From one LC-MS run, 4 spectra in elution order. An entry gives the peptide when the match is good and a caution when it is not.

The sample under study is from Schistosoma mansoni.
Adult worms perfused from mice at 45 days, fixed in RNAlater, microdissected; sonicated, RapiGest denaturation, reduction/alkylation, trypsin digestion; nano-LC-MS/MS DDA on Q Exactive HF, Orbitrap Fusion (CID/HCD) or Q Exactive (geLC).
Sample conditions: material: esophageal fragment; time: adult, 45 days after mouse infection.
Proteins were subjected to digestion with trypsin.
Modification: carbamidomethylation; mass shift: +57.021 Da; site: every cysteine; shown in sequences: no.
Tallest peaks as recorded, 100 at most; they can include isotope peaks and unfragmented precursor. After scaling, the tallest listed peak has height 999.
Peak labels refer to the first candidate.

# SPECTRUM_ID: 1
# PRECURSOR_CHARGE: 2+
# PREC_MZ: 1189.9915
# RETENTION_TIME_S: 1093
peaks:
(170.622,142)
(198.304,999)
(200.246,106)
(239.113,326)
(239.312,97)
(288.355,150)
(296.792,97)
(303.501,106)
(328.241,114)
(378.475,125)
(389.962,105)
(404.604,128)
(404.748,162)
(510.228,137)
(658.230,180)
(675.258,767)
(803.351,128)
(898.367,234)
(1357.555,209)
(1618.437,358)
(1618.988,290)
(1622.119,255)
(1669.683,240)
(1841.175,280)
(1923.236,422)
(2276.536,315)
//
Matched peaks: 675.258 y(6), 803.351 y(7) +K, 239.113 b(2) +HT, 898.367 b(9), 658.230 y(6)-NH3
Candidate peptides:
1. HTSTGQNGDGSTGTGSMKPEDSNN, probability 0.60
2. another sequence or form, probability 0.40
Precursor neutral mass: 2377.968 Da

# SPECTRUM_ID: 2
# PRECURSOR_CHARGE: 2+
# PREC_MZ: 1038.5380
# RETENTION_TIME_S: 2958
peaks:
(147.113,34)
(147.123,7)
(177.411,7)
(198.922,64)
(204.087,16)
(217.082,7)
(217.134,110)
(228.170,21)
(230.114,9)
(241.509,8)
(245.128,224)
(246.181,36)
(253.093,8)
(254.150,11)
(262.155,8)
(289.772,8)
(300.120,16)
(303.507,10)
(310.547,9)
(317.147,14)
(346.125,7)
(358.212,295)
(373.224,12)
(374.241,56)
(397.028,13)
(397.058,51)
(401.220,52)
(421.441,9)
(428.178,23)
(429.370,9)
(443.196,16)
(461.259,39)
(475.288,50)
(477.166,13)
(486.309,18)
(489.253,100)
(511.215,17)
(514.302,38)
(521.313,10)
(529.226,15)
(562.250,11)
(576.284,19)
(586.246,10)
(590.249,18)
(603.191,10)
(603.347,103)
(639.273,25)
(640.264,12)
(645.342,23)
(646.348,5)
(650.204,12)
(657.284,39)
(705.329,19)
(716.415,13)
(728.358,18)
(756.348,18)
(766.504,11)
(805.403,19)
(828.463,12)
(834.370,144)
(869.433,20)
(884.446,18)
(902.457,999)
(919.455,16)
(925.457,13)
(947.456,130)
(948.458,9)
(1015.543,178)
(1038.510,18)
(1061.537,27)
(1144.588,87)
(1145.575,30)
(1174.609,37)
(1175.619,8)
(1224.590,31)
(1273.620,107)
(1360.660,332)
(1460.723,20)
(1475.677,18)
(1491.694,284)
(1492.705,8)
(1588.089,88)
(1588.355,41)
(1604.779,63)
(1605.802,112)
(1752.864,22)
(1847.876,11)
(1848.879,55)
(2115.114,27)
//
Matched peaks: 147.113 y(1) +K, 246.181 y(2) +V, 374.241 y(4) +GA, 475.288 y(5) +T, 603.347 y(6) +Q, 805.403 y(8) +SD, 902.457 y(9) +P, 1015.543 y(10) +I, 1144.588 y(11) +E, 1273.620 y(12) +E, 1360.660 y(13) +S, 1491.694 y(14) +M, 1604.779 y(15) +L, 228.170 b(2) +VK, 716.415 b(6), 1061.537 b(9) +SEE, 1174.609 b(10) +I, 884.446 y(9)-H2O, 728.358 b(13)-H2O^2+, 217.082 int SE, 217.134 int PF-CO, 230.114 int QT, 245.128 int PF, 300.120 int PSD, 346.125 int SEE, 358.212 int PFL, 373.224 int KPF, 428.178 int PSDQ, 477.166 int MSEE, 486.309 int KPFL, 489.253 int PFLM, 529.226 int PSDQT, 576.284 int PFLMS, 586.246 int PSDQTG, 705.329 int PFLMSE, 1175.619 b(10) 13C, 1492.705 y(14) 13C
Candidate peptides:
1. VKPFLMSEEIPSDQTGAVK, probability 0.99
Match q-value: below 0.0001 | Precursor neutral mass: 2075.061 Da | Order taken from the database: V1-K2, P3-F4, S12-D13, G16-A17

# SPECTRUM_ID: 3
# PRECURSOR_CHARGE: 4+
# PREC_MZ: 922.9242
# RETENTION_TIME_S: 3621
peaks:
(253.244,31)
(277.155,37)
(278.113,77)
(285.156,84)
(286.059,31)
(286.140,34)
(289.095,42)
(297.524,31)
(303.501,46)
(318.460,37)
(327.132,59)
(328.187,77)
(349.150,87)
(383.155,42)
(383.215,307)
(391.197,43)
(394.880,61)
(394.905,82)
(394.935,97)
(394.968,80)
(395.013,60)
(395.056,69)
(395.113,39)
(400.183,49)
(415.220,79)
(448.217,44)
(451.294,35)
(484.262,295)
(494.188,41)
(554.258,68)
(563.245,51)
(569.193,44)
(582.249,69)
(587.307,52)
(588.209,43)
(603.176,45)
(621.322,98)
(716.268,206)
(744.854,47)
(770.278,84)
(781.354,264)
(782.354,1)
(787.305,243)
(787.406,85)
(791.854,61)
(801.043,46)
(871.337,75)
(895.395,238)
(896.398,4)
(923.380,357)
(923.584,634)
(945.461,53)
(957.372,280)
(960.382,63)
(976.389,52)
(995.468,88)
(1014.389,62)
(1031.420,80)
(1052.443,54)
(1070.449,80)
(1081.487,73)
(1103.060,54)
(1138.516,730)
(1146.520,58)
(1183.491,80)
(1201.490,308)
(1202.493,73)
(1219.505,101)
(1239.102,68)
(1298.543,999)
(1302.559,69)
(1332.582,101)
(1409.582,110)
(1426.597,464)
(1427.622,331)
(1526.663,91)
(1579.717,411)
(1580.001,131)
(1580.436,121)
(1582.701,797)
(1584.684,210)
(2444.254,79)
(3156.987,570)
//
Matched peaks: 383.215 y(3) +HAR, 484.262 y(4) +T, 621.322 y(5) +H, 781.354 y(6) +C, 895.395 y(7) +N, 1081.487 y(9) +SV, 1138.516 y(10) +G, 1298.543 y(11) +C, 1426.597 y(12) +Q, 1582.701 y(14) +GV, 791.854 y(14)^2+, 960.382 b(8), 1031.420 b(9) +A, 1219.505 b(11) +TS, 1332.582 b(12) +L, 1409.582 y(12)-NH3, 1014.389 b(9)-NH3, 1201.490 b(11)-H2O, 277.155 int YL, 278.113 int NY, 285.156 int VAN, 286.140 int DVA, 289.095 int CQ, 327.132 int PDN, 328.187 int LVD, 349.150 int ANY, 391.197 int NYL, 400.183 int DVAN, 415.220 int SLVD, 448.217 int VANY, 588.209 int PDNTC, 716.268 int PDNTCQ, 782.354 y(6) 13C, 896.398 y(7) 13C, 1202.493 b(11)-H2O 13C
Candidate peptides:
1. LMPDNTCQATSLVDVANYLGVQCGSVNCHTHAR, probability 0.90
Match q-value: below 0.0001 | Precursor neutral mass: 3687.668 Da | Order taken from the database: L1-Q8, T10-S11, V13-L19, G20-V21, S25-V26, H31-R33

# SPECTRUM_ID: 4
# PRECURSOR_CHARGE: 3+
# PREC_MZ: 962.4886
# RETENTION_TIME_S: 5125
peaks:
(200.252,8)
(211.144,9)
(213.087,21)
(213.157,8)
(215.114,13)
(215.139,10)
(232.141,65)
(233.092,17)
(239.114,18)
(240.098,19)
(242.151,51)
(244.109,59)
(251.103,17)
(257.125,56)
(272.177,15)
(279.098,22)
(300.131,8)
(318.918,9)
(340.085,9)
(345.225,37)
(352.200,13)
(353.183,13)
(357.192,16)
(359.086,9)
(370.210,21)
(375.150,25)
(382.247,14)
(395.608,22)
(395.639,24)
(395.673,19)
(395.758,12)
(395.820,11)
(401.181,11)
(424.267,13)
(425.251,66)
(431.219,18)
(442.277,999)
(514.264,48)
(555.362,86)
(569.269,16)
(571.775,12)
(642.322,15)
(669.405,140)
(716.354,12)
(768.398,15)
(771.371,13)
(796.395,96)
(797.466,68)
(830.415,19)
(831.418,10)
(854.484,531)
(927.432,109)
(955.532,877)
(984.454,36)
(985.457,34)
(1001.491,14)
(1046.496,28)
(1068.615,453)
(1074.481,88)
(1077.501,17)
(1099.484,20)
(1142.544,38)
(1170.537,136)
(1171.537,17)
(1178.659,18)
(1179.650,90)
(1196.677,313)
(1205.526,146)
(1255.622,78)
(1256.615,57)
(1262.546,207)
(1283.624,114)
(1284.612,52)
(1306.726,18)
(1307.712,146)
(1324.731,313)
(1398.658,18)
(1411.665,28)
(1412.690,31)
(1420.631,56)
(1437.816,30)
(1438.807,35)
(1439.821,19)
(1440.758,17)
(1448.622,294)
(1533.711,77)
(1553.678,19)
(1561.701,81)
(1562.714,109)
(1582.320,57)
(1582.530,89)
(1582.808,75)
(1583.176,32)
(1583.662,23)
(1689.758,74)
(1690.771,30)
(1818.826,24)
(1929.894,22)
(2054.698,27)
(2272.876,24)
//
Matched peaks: 232.141 y(2) +GR, 345.225 y(3) +L, 442.277 y(4) +P, 555.362 y(5) +I, 669.405 y(6) +N, 797.466 y(7) +Q, 854.484 y(8) +G, 955.532 y(9) +T, 1068.615 y(10) +L, 1196.677 y(11) +Q, 1324.731 y(12) +Q, 1437.816 y(13) +I, 279.098 b(2) +YD, 1074.481 b(9), 1205.526 b(10) +M, 1262.546 b(11) +G, 1448.622 b(12) +W, 1561.701 b(13) +I, 1689.758 b(14) +Q, 215.114 y(2)-NH3, 424.267 y(4)-H2O, 425.251 y(4)-NH3, 1178.659 y(11)-H2O, 1179.650 y(11)-NH3, 1306.726 y(12)-H2O, 1307.712 y(12)-NH3, 251.103 a(2), 1046.496 a(9), 1420.631 a(12), 1533.711 a(13), 211.144 int IP, 213.087 int DP, 215.139 int LT, 242.151 int IQ, 244.109 int GW, 257.125 int QQ, 300.131 int GQN, 357.192 int GWI, 370.210 int IQQ, 375.150 int MGW, 569.269 int PDAER, 1438.807 y(13) 13C, 1439.821 y(13) 13C2, 1562.714 b(13) 13C, 1690.771 b(14) 13C
Candidate peptides:
1. YDPDAERQVMGWIQQLTGQNIPLGR, probability 0.99
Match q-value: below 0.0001 | Protein match: Calponin (A0A3Q0KL35) | Residues: 22-46 | Protein's organism: Schistosoma mansoni | Precursor neutral mass: 2884.444 Da | Order taken from the database: Y1-D2, P3-V9, G24-R25